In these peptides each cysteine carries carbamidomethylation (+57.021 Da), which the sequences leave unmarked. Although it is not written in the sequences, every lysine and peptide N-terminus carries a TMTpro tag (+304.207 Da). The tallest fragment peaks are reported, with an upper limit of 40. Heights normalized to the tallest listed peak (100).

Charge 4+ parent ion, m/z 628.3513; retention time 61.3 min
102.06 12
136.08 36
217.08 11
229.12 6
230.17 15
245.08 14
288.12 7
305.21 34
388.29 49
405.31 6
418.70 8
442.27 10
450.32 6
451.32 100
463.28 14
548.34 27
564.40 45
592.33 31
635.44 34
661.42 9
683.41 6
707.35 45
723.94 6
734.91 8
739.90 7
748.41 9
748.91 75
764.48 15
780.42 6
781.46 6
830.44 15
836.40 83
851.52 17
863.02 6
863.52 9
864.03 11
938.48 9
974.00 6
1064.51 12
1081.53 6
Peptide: GTEDELDKYSEALK (99%)
PTMs: only the fixed ones
Chemical formula: C92[13C]21H183N19[15N]6O37
Precursor mass error: +1.1 ppm
Share of listed intensity explained: 82%
Bond coverage: 12 of 13
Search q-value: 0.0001
Neutral mass: 2509.376 Da
Interpreted peaks: 451.32 y1+ | 564.40 y2+ | 635.44 y3+ | 764.48 y4+ | 851.52 y5+ | 723.94 y7++ | 781.46 y8++ | 463.28 b2+ | 592.33 b3+ | 707.35 b4+ | 836.40 b5+ | 1064.51 b7+ | 748.91 b8++ | 830.44 b9++ | 938.48 b11++ | 974.00 b12++ | 739.90 b8-H2O++ | 217.08 internal SE | 229.12 internal LD | 245.08 internal ED | 288.12 internal SEA | 548.34 internal DK | 661.42 internal LDK | 683.41 internal KYS | 102.06 Imm-E | 136.08 Imm-Y | 305.21 tag ion

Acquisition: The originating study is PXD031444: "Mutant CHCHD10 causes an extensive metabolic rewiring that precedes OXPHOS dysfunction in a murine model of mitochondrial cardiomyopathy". Organism of origin: Mus musculus. Sample conditions: material: heart. The peptides result from digestion with trypsin. Mass spectrometer Orbitrap Fusion Lumos, fragmentation HCD.